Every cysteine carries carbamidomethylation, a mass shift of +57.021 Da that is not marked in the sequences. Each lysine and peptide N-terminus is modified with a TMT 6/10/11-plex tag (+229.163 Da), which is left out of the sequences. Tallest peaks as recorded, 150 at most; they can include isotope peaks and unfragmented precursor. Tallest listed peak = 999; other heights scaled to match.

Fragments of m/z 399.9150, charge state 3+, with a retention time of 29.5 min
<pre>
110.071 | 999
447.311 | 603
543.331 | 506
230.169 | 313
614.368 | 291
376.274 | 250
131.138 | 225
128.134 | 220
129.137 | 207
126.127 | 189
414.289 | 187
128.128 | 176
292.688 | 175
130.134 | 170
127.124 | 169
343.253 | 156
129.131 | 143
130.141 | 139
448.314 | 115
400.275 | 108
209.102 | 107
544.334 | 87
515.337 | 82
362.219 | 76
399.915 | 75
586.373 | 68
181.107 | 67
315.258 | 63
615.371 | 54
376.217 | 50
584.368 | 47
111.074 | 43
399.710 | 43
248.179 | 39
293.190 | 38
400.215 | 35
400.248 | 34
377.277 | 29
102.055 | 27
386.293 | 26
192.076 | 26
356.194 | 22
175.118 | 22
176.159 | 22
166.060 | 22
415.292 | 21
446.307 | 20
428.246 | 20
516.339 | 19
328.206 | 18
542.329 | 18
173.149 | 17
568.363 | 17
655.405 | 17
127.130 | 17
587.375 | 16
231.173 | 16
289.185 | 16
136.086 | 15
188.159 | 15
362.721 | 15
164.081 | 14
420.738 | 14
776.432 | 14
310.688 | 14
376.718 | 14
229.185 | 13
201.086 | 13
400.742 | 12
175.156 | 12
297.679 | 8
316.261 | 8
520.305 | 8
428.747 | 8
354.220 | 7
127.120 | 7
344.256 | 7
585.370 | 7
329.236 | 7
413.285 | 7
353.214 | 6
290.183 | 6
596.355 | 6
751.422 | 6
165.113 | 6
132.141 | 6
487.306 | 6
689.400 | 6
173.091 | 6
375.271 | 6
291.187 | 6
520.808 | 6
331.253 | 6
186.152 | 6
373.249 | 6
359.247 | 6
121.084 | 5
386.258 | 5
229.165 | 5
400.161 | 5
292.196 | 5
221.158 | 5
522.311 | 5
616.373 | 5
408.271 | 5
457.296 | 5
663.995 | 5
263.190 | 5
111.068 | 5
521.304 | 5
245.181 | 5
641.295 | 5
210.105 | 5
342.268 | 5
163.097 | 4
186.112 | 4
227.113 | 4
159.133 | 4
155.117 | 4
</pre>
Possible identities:
1. LAEAHAK (0.99)
Calculated mass: 1196.7283 Da | Precursor error: -4.3 ppm | Explained intensity: 88% | Bonds covered: 6 of 6 | From protein: DNA replication licensing factor MCM4 (Mcm4, P49717) | Organism: Mus musculus | Order taken from the database: none
Peak identities:
ion	m/z
imm. H	110.071
y2	447.311
b3	543.331
cleaved tag	230.169
b4	614.368
y1	376.274
reporter ion	131.138
reporter ion	128.134
reporter ion	129.137
reporter ion	126.127
b2	414.289
reporter ion	128.128
y3 2+	292.688
reporter ion	130.134
reporter ion	127.124
b1	343.253
reporter ion	129.131
reporter ion	130.141
y2 isotope	448.314
AH internal	209.102
b3 isotope	544.334
a3	515.337
parent 3+	399.915
a4	586.373
AH-CO internal	181.107
a1	315.258
b4 isotope	615.371
b5 2+	376.217
y3	584.368
imm. H isotope	111.074
y3 2+ isotope	293.190
parent 3+ isotope	400.248
y1 isotope	377.277
imm. E	102.055
a2	386.293
b2 isotope	415.292
y6 2+	428.246
a3 isotope	516.339
y4 2+	328.206
y4	655.405
reporter ion	127.130
a4 isotope	587.375
cleaved tag isotope	231.173
b5 2+ isotope	376.718
AE internal	201.086
a1 isotope	316.261
y6 2+ isotope	428.747
reporter ion	127.120
b1 isotope	344.256
y3 isotope	585.370
b4-H2O	596.355
b5	751.422
reporter ion isotope	132.141
AE-CO internal	173.091
y1-NH3	359.247
b4 2nd isotope	616.373
AH internal isotope	210.105

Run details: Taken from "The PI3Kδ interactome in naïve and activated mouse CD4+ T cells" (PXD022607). The specimen is from Mus musculus. Recorded for this sample: material: CD4+ T cell blasts; extract: streptavidin affinity purification; mixed: p110δ-AviTag vs control pull-down, unstimulated vs TCR-stimulated. The digesting enzyme was trypsin. Fragmentation by HCD; spectra measured on Q Exactive Plus.